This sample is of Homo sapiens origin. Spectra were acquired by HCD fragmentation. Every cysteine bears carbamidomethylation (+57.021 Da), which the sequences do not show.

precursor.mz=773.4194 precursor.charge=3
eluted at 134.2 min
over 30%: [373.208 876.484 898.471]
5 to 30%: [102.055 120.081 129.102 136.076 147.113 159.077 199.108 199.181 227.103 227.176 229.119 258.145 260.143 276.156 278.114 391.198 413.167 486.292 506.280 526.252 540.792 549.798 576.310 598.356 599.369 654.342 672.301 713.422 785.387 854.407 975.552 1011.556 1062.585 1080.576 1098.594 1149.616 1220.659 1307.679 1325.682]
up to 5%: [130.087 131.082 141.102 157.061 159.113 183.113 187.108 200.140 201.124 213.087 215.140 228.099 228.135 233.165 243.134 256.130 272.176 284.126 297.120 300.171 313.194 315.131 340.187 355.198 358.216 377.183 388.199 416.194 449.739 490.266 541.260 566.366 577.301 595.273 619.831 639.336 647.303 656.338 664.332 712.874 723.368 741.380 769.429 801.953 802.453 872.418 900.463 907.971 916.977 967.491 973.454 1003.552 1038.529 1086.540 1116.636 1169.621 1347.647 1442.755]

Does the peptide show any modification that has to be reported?
None.

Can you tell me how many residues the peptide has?
Residue count: 21.

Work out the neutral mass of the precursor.
Evaluating 3 × (m/z − 1.00728) gives 2317.236 Da.

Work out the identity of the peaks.
147.113 y1+ +K; 276.156 y2+ +E; 373.208 y3+ +P; 187.108 y3++; 486.292 y4+ +L; 713.422 y6+ +NL; 876.484 y7+ +Y; 975.552 y8+ +V; 1062.585 y9+ +S; 1149.616 y10+ +S; 1220.659 y11+ +A; 1307.679 y12+ +S; 654.342 y12++; 227.176 b2+ +LL; 358.216 b3+ +M; 769.429 b7+; 898.471 b8+ +E; 449.739 b8++; 1011.556 b9+ +L; 506.280 b9++; 1098.594 b10+ +S; 549.798 b10++; 1169.621 b11+ +A; 1442.755 b14+ +SSV; 916.977 b17++ +YNL; 129.102 y1-H2O+; 130.087 y1-NH3+; 258.145 y2-H2O+; 355.198 y3-H2O+; 1080.576 b10-H2O+; 540.792 b10-H2O++; 576.310 b11-H2O++; 619.831 b12-H2O++; 1325.682 b13-H2O+; 712.874 b14-H2O++; 907.971 b17-H2O++; 199.181 a2+; 131.082 int SA-CO; 159.077 int SA; 183.113 int LS-H2O; 199.108 int PE-CO; 200.140 int NL-CO; 201.124 int LS; 213.087 int PD; 215.140 int EL-CO; 227.103 int PE; 228.135 int NL; 243.134 int EL; 260.143 int MK; 278.114 int YN; 284.126 int PDA; 340.187 int LPE; 377.183 int VYN; 391.198 int YNL; 413.167 int PDAE; 490.266 int VYNL; 526.252 int PDAEL; 102.055 imm. E; 136.076 imm. Y

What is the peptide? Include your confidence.
LLMKPDAELSASSVYNLLPEK
Confidence: confident

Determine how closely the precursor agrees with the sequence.
Theoretical m/z 773.4153; mass error +5.4 ppm.

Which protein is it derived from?
Alpha-2-macroglobulin (A2M, P01023), residues 605 to 625.